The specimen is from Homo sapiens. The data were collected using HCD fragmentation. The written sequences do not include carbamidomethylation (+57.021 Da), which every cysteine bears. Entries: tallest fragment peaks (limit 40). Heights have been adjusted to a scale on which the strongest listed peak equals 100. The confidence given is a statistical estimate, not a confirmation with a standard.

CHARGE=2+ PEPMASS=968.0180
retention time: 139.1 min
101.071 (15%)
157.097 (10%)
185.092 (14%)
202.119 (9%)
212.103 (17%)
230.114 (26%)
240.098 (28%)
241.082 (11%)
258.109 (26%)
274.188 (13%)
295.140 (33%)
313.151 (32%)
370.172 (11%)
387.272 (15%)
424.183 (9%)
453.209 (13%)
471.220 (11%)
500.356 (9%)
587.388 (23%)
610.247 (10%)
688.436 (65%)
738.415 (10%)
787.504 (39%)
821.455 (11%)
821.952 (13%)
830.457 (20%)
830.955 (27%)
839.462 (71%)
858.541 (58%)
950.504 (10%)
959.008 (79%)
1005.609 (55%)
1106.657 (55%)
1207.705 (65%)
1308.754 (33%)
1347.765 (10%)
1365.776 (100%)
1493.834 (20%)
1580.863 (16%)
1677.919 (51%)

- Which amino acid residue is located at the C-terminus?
  Valine, symbol V.

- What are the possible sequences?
  1. QEPSQGTTTFAVTSILRV | 0.99

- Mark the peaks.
  101.07 a1, 157.10 internal PS-CO, 185.09 internal PS, 230.11 a2, 240.10 b2-H2O, 241.08 b2-NH3, 258.11 b2, 274.19 y2, 295.14 internal PSQ-H2O, 313.15 internal PSQ, 370.17 internal PSQG, 387.27 y3, 424.18 b4-H2O, 471.22 internal PSQGT, 500.36 y4, 587.39 y5, 610.25 b6-NH3, 688.44 y6, 738.42 y14-H2O++, 787.50 y7, 830.46 y16-H2O++, 830.96 y16-NH3++, 839.46 y16++, 858.54 y8, 959.01 precursor-H2O++, 1005.61 y9, 1106.66 y10, 1207.71 y11, 1308.75 y12, 1347.77 y13-H2O, 1365.78 y13, 1493.83 y14, 1580.86 y15, 1677.92 y16